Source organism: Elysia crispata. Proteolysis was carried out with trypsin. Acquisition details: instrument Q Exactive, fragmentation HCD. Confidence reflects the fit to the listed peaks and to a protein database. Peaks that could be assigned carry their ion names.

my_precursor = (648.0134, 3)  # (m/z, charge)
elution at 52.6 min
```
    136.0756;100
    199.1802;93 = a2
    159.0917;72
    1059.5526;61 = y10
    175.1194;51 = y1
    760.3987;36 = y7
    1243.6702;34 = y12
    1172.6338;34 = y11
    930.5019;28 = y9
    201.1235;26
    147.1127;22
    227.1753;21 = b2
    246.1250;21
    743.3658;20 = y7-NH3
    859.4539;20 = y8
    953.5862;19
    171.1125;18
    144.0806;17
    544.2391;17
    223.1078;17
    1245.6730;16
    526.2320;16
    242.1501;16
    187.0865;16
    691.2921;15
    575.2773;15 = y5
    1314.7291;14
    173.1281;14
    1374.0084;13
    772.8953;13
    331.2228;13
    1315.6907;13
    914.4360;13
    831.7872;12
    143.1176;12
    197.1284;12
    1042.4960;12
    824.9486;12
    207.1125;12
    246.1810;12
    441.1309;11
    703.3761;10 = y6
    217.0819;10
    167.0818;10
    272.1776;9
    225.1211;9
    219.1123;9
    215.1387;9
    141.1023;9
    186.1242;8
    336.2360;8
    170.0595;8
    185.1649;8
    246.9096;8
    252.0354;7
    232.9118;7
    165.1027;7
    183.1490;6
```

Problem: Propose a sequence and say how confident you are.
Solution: LIGGSEAAAIEAVGKAEAER
Probability: 99%

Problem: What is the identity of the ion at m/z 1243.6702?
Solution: The ion at m/z 1243.6702 is y12, corresponding to the last 12 residues (AIEAVGKAEAER), charge 1+.

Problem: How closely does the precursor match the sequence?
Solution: theoretical_mz=648.0128; error=+0.8 ppm.